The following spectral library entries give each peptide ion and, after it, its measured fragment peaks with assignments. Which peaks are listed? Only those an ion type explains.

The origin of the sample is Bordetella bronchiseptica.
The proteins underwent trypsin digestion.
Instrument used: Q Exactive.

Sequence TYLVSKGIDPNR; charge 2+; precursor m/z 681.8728
	386.215 Th / 100 y3
	265.119 Th / 91 b2
	237.123 Th / 70 a2
	175.120 Th / 51 y1
	886.477 Th / 42 y8
	378.201 Th / 39 b3
	136.076 Th / 31 Y immonium
	671.346 Th / 26 y6
	985.546 Th / 21 y9
	799.443 Th / 14 y7
	1098.637 Th / 12 y10
	112.087 Th / 11 R-17 immonium
Confidence: 0.99

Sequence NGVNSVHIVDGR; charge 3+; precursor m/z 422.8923
	110.072 Th / 100 H immonium
	175.119 Th / 81 y1
	232.141 Th / 76 y2
	696.378 Th / 38 y6
	559.323 Th / 33 y5
	446.235 Th / 30 y4
	158.093 Th / 26 y1-17
	172.072 Th / 16 b2
	347.167 Th / 13 y3
	438.211 Th / 13 NSVH internal
	348.691 Th / 12 y6(2+)
	112.087 Th / 12 R-17 immonium
Confidence: 0.90

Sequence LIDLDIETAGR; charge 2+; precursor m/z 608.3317
	199.180 Th / 100 a2
	989.489 Th / 77 y9
	761.377 Th / 36 y7
	646.352 Th / 36 y6
	342.202 Th / 28 b3
	227.175 Th / 23 b2
	175.119 Th / 21 y1
	874.460 Th / 21 y8
	533.268 Th / 20 y5
	201.123 Th / 19 ID-28 internal
	404.224 Th / 18 y4
	229.117 Th / 17 ID internal
	344.145 Th / 13 DLD internal
	158.092 Th / 8 y1-17
	145.097 Th / 6 TA-28 internal
	1102.562 Th / 5 y10
	457.228 Th / 5 IDLD internal
	101.071 Th / 5 AG-28 internal
	215.113 Th / 5 y2-17
	173.092 Th / 4 TA internal
	303.177 Th / 4 y3
	232.140 Th / 4 y2
	102.055 Th / 4 E immonium
	286.151 Th / 3 y3-17
	112.087 Th / 3 R-17 immonium
	387.197 Th / 3 y4-17
	129.066 Th / 3 AG internal
	570.315 Th / 3 b5
	972.471 Th / 3 y9-17
	744.353 Th / 2 y7-17
Confidence: 0.99

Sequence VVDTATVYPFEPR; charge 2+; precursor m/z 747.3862
	171.150 Th / 100 a2
	272.172 Th / 99 y2
	808.400 Th / 86 y6
	645.336 Th / 74 y5
	1008.518 Th / 64 y8
	136.076 Th / 63 Y immonium
	199.145 Th / 49 b2
	1295.627 Th / 40 y11
	907.468 Th / 35 y7
	175.120 Th / 32 y1
	120.081 Th / 28 F immonium
	217.083 Th / 25 DT internal
	1079.557 Th / 25 y9
	314.172 Th / 20 b3
	255.146 Th / 20 y2-17
	1180.594 Th / 18 y10
	270.109 Th / 17 DTA-18 internal
	569.293 Th / 16 b6-18
	199.072 Th / 13 DT-18 internal
	298.141 Th / 13 VDT-18 internal
	158.093 Th / 12 y1-17
	387.186 Th / 11 VDTA internal
	288.120 Th / 10 DTA internal
	628.316 Th / 10 y5-17
	374.170 Th / 10 PFE internal
	316.153 Th / 9 VDT internal
	189.088 Th / 9 DT-28 internal
	415.221 Th / 8 b4
	173.129 Th / 8 TV-28 internal
	201.124 Th / 8 TV internal
	1277.615 Th / 8 y11-18
	397.209 Th / 7 b4-18
	102.056 Th / 7 E immonium
	173.092 Th / 7 TA internal
	791.369 Th / 7 y6-17
	245.129 Th / 7 PF internal
	155.082 Th / 7 TA-18 internal
	215.103 Th / 6 VD internal
	217.134 Th / 6 PF-28 internal
	112.087 Th / 6 R-17 immonium
	183.113 Th / 6 TV-18 internal
Confidence: 0.99